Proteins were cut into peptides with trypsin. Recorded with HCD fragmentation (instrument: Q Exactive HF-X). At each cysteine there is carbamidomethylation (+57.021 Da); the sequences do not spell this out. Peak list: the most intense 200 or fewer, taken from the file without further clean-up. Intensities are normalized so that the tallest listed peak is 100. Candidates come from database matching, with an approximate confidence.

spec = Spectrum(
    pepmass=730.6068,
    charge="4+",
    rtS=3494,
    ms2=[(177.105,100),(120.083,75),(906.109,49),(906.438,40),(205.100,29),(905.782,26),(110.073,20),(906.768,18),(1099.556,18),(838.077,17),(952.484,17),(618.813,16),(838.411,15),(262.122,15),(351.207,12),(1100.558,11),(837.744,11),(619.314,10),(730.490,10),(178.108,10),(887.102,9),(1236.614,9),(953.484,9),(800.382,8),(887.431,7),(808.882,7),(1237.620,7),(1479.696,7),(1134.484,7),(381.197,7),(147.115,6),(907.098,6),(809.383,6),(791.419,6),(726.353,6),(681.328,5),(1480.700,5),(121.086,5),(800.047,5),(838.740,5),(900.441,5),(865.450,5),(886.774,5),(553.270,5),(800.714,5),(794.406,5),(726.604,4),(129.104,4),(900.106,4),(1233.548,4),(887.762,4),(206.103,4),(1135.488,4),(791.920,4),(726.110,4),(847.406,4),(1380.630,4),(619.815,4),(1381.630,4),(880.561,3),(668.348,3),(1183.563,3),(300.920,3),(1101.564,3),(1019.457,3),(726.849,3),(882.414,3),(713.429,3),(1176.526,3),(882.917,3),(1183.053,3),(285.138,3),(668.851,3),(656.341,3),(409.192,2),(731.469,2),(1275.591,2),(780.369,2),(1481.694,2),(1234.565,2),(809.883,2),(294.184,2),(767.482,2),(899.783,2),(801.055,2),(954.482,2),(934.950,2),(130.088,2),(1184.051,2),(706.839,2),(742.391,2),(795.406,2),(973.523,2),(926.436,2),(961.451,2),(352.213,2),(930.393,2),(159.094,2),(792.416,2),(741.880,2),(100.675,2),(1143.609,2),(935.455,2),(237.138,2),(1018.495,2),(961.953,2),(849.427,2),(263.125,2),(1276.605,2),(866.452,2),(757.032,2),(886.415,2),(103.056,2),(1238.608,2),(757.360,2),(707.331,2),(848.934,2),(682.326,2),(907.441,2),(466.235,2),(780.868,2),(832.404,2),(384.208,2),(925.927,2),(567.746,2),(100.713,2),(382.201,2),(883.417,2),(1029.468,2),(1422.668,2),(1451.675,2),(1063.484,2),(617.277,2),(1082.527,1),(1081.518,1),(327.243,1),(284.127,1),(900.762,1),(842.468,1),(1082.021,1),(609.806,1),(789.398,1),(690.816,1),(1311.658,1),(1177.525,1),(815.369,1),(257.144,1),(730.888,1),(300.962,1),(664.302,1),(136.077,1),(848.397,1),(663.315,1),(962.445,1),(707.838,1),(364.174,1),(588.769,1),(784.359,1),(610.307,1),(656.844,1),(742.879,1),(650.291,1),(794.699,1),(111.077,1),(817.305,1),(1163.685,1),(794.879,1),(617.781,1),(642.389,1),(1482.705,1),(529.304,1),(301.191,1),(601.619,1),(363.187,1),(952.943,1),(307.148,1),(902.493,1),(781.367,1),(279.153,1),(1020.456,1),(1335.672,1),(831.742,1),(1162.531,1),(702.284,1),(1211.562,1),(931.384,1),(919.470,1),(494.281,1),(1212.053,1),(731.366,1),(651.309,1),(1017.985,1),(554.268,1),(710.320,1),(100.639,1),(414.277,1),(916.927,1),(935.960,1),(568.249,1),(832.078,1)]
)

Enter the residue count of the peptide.
Its length is 26 residues.

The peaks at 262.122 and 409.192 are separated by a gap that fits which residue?
The step is 147.070; phenylalanine (F) has residue mass 147.068 and matches it.

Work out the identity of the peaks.
147.115: y(1) +K, 294.184: y(2) +F, 351.207: y(3) +G, 466.235: y(4) +D, 553.270: y(5) +S, 681.328: y(6) +Q, 794.406: y(7) +I, 865.450: y(8) +A, 952.484: y(9) +S, 1099.556: y(10) +F, 1236.614: y(11) +H, 618.813: y(11)(2+), 1335.672: y(12) +V, 668.348: y(12)(2+), 741.880: y(13)(2+) +F, 791.419: y(14)(2+) +V, 848.934: y(15)(2+) +D, 934.950: y(17)(2+) +GD, 757.032: y(20)(3+) +RED, 800.047: y(21)(3+) +E, 837.744: y(22)(3+) +I, 886.774: y(23)(3+) +F, 905.782: y(24)(3+) +G, 205.100: b(2) +GF, 262.122: b(3) +G, 409.192: b(4) +F, 129.104: y(1)-18, 130.088: y(1)-17, 663.315: y(6)-18, 664.302: y(6)-17, 609.806: y(11)-18(2+), 926.436: y(17)-17(2+), 1422.668: y(25)-18(2+), 710.320: b(13)-18(2+), 784.359: b(14)-17(2+), 1019.457: b(18)-17(2+), 177.105: a(2), 381.197: a(4), 726.110: p-18(4+), 726.353: p-17(4+), 237.138: int(VH), 257.144: int(HF-28), 285.138: int(HF), 384.208: int(FVH), 110.073: imm H, 120.083: imm F, 111.077: imm H isotope, 121.086: imm F isotope, 178.108: a(2) isotope, 206.103: b(2) isotope, 263.125: b(3) isotope, 352.213: y(3) isotope, 382.201: a(4) isotope, 554.268: y(5) isotope, 610.307: y(11)-18(2+) isotope, 619.314: y(11)(2+) isotope, 619.815: y(11)(2+) 2nd isotope, 668.851: y(12)(2+) isotope, 682.326: y(6) isotope, 726.604: p-17(4+) isotope, 726.849: p-17(4+) 2nd isotope, 757.360: y(20)(3+) isotope, 791.920: y(14)(2+) isotope, 792.416: y(14)(2+) 2nd isotope, 795.406: y(7) isotope, 800.382: y(21)(3+) isotope, 800.714: y(21)(3+) 2nd isotope, 801.055: y(21)(3+) 3rd isotope, 838.077: y(22)(3+) isotope, 838.411: y(22)(3+) 2nd isotope, 838.740: y(22)(3+) 3rd isotope, 866.452: y(8) isotope, 887.102: y(23)(3+) isotope, 887.431: y(23)(3+) 2nd isotope, 887.762: y(23)(3+) 3rd isotope, 906.109: y(24)(3+) isotope, 906.438: y(24)(3+) 2nd isotope, 906.768: y(24)(3+) 3rd isotope, 935.455: y(17)(2+) isotope, 935.960: y(17)(2+) 2nd isotope, 953.484: y(9) isotope, 954.482: y(9) 2nd isotope, 1100.558: y(10) isotope, 1101.564: y(10) 2nd isotope, 1237.620: y(11) isotope

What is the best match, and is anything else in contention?
1. GFGFIEREDGDDVFVHFSAIQSDGFK (99%)

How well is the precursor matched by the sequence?
theoretical_mz=730.5951; error=+16.1 ppm.

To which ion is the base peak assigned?
m/z 177.105 = a(2); the first 2 residues (GF), charge 1+, minus CO.

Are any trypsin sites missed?
Yes, 1; the enzyme did not cut after R7.